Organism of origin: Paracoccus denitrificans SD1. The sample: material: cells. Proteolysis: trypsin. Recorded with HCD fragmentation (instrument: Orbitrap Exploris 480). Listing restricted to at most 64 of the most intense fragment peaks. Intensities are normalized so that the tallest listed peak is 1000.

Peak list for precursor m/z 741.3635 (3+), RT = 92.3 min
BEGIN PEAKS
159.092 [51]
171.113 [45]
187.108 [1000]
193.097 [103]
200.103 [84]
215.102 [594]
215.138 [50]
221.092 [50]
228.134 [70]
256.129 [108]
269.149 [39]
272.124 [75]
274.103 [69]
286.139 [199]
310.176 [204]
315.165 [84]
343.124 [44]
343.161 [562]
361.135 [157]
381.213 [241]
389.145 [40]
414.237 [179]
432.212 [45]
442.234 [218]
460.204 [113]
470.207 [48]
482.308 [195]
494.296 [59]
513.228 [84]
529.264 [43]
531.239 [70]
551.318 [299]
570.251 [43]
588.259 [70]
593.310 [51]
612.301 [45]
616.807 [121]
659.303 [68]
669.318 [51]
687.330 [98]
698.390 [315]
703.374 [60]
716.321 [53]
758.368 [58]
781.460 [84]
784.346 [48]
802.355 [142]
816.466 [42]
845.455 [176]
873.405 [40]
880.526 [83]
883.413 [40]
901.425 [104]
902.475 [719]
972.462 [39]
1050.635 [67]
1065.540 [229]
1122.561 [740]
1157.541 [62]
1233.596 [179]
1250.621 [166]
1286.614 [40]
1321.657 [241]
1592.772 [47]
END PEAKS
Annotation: 171.113 = internal VA, 187.108 = a2, 193.097 = internal GY-CO, 200.103 = internal AQ, 215.102 = b2, 221.092 = internal GY, 228.134 = internal VAG, 272.124 = internal GDV, 274.103 = internal TGD, 286.139 = b3, 310.176 = y2, 315.165 = a4, 343.161 = b4, 361.135 = internal STGD, 381.213 = y3, 414.237 = a5, 442.234 = b5, 494.296 = y4, 529.264 = b6, 551.318 = y5, 612.301 = b7-H2O, 669.318 = b8-H2O, 687.330 = b8, 698.390 = y6, 784.346 = b9-H2O, 802.355 = b9, 845.455 = y7, 883.413 = b10-H2O, 901.425 = b10, 902.475 = y8, 972.462 = b11, 1065.540 = y9, 1122.561 = y10, 1157.541 = b13, 1233.596 = y11-NH3, 1250.621 = y11, 1321.657 = y12, 1592.772 = y15
Possible sequences:
1) DVAGVSTGDVAQGYGFFGLAYK, 0.99
Mass error: -0.2 ppm; Taxon: Paracoccus denitrificans; Neutral mass: 2221.069 Da